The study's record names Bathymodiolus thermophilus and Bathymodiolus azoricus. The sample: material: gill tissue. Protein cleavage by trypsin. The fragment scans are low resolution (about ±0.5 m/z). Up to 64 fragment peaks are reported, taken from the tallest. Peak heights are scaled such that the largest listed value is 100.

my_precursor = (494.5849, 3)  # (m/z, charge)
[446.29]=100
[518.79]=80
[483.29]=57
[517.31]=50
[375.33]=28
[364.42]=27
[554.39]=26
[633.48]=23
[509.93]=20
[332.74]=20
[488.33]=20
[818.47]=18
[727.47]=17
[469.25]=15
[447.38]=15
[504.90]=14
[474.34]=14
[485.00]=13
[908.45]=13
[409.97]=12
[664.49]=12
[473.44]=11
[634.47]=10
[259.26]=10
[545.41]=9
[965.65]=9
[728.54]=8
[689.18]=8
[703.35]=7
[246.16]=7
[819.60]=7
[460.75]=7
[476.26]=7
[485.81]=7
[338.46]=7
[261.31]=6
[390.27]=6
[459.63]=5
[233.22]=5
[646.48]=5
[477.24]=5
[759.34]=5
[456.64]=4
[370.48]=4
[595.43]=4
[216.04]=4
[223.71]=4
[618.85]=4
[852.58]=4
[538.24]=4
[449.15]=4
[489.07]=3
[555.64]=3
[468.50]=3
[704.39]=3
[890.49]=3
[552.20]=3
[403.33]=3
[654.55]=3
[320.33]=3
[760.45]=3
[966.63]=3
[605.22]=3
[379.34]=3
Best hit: KQIEGFDFAAEAR - 0.99
PTMs: none
Chemical formula: C66H100N18O21
Calculated monoisotopic mass: 1480.7310 Da
Cleavages seen: 7 of 12
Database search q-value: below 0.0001
Peak identities: 223.71 is y4^2+, 246.16 is y2, 259.26 is y5^2+, 332.74 is y6^2+, 375.33 is y3, 390.27 is y7^2+, 409.97 is b7^2+, 446.29 is y4, 447.38 is y4 iso1, 474.34 is b8-H2O^2+, 483.29 is b8^2+, 509.93 is b9-H2O^2+, 517.31 is y5, 518.79 is b9^2+, 545.41 is b10-H2O^2+, 554.39 is b10^2+, 618.85 is b11^2+, 654.55 is b12^2+, 664.49 is y6, 703.35 is b6, 704.39 is b6 iso1, 818.47 is b7, 819.60 is b7 iso1, 908.45 is y8-H2O, 965.65 is b8, 966.63 is b8 iso1